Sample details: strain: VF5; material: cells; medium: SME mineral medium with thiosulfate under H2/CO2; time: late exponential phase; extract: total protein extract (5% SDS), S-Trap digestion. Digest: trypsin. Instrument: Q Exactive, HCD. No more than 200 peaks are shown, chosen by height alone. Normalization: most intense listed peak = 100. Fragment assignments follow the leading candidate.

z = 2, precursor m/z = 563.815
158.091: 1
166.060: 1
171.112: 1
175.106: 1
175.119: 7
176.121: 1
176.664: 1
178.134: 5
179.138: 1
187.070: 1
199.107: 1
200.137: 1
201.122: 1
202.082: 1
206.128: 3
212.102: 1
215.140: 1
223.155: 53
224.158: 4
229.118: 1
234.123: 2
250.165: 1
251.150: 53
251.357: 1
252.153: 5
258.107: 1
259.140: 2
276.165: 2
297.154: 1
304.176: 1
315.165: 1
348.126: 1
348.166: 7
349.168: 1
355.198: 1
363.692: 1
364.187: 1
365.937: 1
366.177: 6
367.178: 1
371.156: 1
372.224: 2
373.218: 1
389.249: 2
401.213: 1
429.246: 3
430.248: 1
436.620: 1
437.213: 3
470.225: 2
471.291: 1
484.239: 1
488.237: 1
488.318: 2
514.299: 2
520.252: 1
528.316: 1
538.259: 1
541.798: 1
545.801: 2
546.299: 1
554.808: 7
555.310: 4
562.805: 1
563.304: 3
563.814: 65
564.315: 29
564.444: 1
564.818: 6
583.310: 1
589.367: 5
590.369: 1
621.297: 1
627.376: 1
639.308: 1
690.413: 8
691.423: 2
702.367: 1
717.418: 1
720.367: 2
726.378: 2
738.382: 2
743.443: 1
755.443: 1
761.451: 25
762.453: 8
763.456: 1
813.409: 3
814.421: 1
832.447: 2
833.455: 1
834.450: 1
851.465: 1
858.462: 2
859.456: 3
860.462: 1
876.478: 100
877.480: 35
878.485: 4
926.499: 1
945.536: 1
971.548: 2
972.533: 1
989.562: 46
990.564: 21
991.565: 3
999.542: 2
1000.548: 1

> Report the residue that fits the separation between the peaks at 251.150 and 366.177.
Between the peaks lies a gap of 115.027, matching aspartate (D), for which the residue mass is 115.027.

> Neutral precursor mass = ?
1125.615 Da, i.e. (m/z − 1.00728) × 2.

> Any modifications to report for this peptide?
No reportable modification.

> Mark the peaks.
175.119: y1 +R | 276.165: y2 +T | 389.249: y3 +L | 488.318: y4 +V | 589.367: y5 +T | 690.413: y6 +T | 761.451: y7 +A | 876.478: y8 +D | 989.562: y9 +L | 251.150: b2 +HL | 366.177: b3 +D | 437.213: b4 +A | 538.259: b5 +T | 639.308: b6 +T | 738.382: b7 +V | 851.465: b8 +L | 158.091: y1-NH3 | 259.140: y2-NH3 | 372.224: y3-NH3 | 471.291: y4-NH3 | 743.443: y7-H2O | 858.462: y8-H2O | 859.456: y8-NH3 | 971.548: y9-H2O | 972.533: y9-NH3 | 348.166: b3-H2O | 520.252: b5-H2O | 621.297: b6-H2O | 720.367: b7-H2O | 223.155: a2 | 554.808: parent-H2O^2+ | 563.814: parent^2+ | 187.070: internal DA | 201.122: internal TV | 215.140: internal LT | 229.118: internal LD | 176.121: y1 isotope | 224.158: a2 isotope | 252.153: b2 isotope | 349.168: b3-H2O isotope | 367.178: b3 isotope | 555.310: parent-H2O^2+ isotope | 564.315: parent^2+ isotope | 564.818: parent^2+ 2nd isotope | 590.369: y5 isotope | 762.453: y7 isotope | 763.456: y7 2nd isotope | 860.462: y8-NH3 isotope | 877.480: y8 isotope | 878.485: y8 2nd isotope | 990.564: y9 isotope | 991.565: y9 2nd isotope

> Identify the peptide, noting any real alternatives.
HLDATTVLTR (prob. 99%)

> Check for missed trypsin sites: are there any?
Missed cleavages: none.

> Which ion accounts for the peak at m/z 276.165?
m/z: 276.165 | Ion: y2 | Description: the last 2 residues (TR), charge 1+

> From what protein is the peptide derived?
ATP synthase subunit beta (atpD, O67828), residues 329 to 338.